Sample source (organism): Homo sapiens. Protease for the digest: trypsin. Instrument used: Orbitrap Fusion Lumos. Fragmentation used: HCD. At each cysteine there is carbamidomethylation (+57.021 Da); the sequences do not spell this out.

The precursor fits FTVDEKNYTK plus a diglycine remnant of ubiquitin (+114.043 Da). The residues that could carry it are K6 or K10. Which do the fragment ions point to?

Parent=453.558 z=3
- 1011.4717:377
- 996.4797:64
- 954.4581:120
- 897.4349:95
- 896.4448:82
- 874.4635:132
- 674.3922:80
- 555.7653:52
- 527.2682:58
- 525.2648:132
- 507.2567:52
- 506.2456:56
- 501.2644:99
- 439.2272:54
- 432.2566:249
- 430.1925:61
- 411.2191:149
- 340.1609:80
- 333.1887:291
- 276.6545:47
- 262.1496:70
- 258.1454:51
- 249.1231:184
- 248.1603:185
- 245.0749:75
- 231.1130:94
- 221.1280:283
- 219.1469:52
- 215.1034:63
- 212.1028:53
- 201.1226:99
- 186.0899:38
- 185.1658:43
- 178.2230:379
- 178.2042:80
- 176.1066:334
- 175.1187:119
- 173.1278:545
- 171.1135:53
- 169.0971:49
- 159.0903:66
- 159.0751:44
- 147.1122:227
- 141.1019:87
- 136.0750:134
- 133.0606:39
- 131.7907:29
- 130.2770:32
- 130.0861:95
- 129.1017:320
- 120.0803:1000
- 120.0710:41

The assignment to K6 agrees with y1 at 147.1122, y2 at 248.1603 and y3 at 411.2191, while the assignment to K10 does not. The peptide is FTVDEK[+114.0429]NYTK; the site is K6.

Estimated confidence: 0.99
Fragment ions: 120.0803 -> imm(F) | 129.1017 -> y1-H2O | 130.0861 -> y1-NH3 | 136.0750 -> imm(Y) | 147.1122 -> y1 | 173.1278 -> int. TV-CO | 201.1226 -> int. TV | 215.1034 -> int. VD | 221.1280 -> a2 | 231.1130 -> b2-H2O | 245.0749 -> int. DE | 248.1603 -> y2 | 249.1231 -> b2 | 411.2191 -> y3 | 506.2456 -> y7++ | 507.2567 -> y4-H2O | 525.2648 -> y4 | 896.4448 -> y6 | 1011.4717 -> y7